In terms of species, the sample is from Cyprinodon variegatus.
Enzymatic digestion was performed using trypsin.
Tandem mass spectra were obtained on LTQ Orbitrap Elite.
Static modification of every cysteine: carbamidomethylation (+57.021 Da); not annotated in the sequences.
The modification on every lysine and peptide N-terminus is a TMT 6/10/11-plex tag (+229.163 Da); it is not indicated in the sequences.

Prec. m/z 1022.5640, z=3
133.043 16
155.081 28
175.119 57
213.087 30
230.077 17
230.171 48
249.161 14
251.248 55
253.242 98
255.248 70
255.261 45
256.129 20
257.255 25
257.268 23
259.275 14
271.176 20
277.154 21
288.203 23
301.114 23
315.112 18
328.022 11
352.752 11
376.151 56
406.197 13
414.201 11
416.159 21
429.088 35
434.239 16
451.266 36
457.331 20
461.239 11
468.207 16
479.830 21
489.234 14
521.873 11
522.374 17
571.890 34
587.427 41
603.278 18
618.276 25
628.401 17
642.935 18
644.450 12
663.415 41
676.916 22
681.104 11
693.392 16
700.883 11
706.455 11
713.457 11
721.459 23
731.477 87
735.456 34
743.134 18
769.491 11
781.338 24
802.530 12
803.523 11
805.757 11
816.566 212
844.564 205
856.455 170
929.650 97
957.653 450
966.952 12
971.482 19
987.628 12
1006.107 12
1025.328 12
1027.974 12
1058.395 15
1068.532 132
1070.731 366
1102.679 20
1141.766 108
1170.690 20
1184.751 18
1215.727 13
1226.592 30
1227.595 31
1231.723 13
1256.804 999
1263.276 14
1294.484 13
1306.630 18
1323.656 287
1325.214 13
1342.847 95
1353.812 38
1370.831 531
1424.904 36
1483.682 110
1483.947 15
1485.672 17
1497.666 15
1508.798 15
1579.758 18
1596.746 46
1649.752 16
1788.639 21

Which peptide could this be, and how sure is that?
1. KGSILLADNVICPGTPDYLEYIR: 0.99

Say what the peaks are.
b8 (1256.804), b9 (1370.831), b5 (957.653), b6 (1070.731), y11 (1323.656), a4 (816.566), b4 (844.564), y6 (856.455), y8 (1068.532), y12 (1483.682), b7 (1141.766), a5 (929.650), a9 (1342.847), b3 (731.477), y1 (175.119), PDY internal (376.151), cleaved tag (230.171), b1 (587.427), b9-NH3 (1353.812), y3 (451.266), b10^2+ (735.456), y10 isotope (1227.595), y10 (1226.592), PD internal (213.087), PG internal (155.081), PDYLE internal (618.276), PDYLEY internal (781.338), ADN internal (301.114), y2 (288.203), b9-H2O^2+ (676.916), YL internal (277.154), CPGT internal (416.159), y2-NH3 (271.176), PGT internal (256.129), y7 (971.482), y13-NH3 (1579.758), CPG internal (315.112), y11-NH3 (1306.630), DN internal (230.077), imm. C(cam) (133.043), PGTPD internal (468.207), y5 (693.392), y3-NH3 (434.239), PDYL internal (489.234), YL-CO internal (249.161), YLE internal (406.197), b2 (644.450)

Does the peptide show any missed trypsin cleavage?
The count is 1, after K1.

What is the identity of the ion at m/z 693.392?
Assignment for m/z 693.392: y5, i.e. the last 5 residues (LEYIR), charge 1+.